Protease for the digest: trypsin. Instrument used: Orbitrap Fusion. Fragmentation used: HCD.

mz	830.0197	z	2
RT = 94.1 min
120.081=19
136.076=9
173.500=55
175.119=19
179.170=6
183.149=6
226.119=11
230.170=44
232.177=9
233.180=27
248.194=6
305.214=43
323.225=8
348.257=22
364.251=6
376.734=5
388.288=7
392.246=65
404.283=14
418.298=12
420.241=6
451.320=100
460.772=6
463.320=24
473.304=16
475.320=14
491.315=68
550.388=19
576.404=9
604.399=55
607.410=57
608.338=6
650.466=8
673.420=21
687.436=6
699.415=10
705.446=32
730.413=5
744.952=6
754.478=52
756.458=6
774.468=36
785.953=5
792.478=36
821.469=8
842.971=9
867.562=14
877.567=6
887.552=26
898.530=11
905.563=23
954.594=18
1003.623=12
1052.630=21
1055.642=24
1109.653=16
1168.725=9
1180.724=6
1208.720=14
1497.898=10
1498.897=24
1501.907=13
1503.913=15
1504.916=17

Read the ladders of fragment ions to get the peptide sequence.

The precursor ion (m/z 830.0197, charge 2+) has a neutral mass of 1658.025 Da.

Take water plus a proton (19.018) as the start and read the y series from the C-terminus:
y1 451.320: +432.302 = K(+304.21)
y2 550.388: +99.068 = V
y3 607.410: +57.022 = G
y4 754.478: +147.068 = F
y5 867.562: +113.084 = L/I
y6 954.594: +87.032 = S
y7 1055.642: +101.048 = T
y8 1168.725: +113.083 = L/I
The gap from the last y ion to the whole peptide (MH+) is 490.31, which corresponds to possibly S + V, after taking off the terminal +304.21 (order not shown)

b series, read from the N-terminus, beginning at a proton (1.007):
b1 392.246: +391.239 = S with the terminal +304.21
b2 491.315: +99.069 = V
b3 604.399: +113.084 = L/I
b4 705.446: +101.047 = T
b5 792.478: +87.032 = S
b6 905.563: +113.085 = L/I
b7 1052.630: +147.067 = F
b8 1109.653: +57.023 = G
b9 1208.720: +99.067 = V
Between the last b ion and the whole peptide (MH+ - H2O): 432.30 = K(+304.21)

Sequence matched: (+304.21)-SVITSIFGVK(+304.21) (theoretical mass 1658.026 Da). The ladders do not distinguish L from I.

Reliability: 0.99
Annotation:
451.320 y_1
550.388 y_2
607.410 y_3
754.478 y_4
867.562 y_5
954.594 y_6
1055.642 y_7
1168.725 y_8
392.246 b_1
491.315 b_2
604.399 b_3
705.446 b_4
792.478 b_5
905.563 b_6
1052.630 b_7
1109.653 b_8
1208.720 b_9
473.304 b_2-H2O
687.436 b_4-H2O
774.468 b_5-H2O
887.552 b_6-H2O
364.251 a_1
463.320 a_2
576.404 a_3
877.567 a_6
1180.724 a_9
120.081 imm(F)
305.214 tag ion